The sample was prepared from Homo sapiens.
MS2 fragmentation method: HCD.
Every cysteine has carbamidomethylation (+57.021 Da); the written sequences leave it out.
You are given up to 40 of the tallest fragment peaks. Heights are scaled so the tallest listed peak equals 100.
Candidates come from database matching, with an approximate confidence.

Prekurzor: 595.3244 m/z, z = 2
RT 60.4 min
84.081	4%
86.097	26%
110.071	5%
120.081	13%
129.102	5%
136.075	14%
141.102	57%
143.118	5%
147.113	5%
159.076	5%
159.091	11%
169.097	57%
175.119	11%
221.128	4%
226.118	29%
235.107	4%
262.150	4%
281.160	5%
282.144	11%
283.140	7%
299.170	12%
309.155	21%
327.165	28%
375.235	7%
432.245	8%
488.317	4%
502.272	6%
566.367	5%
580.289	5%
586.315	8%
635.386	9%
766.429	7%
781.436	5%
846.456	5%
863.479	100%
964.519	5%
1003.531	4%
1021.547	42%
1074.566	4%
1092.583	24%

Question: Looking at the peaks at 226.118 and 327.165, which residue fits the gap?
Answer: Here the gap is 101.047, a match for threonine (T) with its residue mass of 101.048.

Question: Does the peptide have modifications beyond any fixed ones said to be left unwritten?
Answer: None.

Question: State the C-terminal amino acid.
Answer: R, that is, arginine.

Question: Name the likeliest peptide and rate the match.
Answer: PAGTPMFLLSR
Certainty: 99%

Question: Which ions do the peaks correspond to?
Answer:
| m/z | ion |
|---|---|
| 863.479 | y7 |
| 169.097 | b2 |
| 141.102 | a2 |
| 1021.547 | y9 |
| 226.118 | b3 |
| 327.165 | b4 |
| 86.097 | imm. L/I |
| 1092.583 | y10 |
| 309.155 | b4-H2O |
| 120.081 | imm. F |
| 299.170 | a4 |
| 175.119 | y1 |
| 635.386 | y5 |
| 586.315 | precursor-H2O++ |
| 432.245 | y7++ |
| 375.235 | y3 |
| 766.429 | y6 |
| 502.272 | y9-H2O++ |
| 964.519 | y8 |
| 159.076 | GT internal |
| 846.456 | y7-NH3 |
| 1003.531 | y9-H2O |
| 262.150 | y2 |
| 488.317 | y4 |
| 1074.566 | y10-H2O |

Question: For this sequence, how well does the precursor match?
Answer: By calculation the m/z is 595.3235, which means an error of +1.5 ppm.

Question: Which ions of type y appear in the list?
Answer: y1, y2, y3, y4, y5, y6, y7, y8, y9 and y10.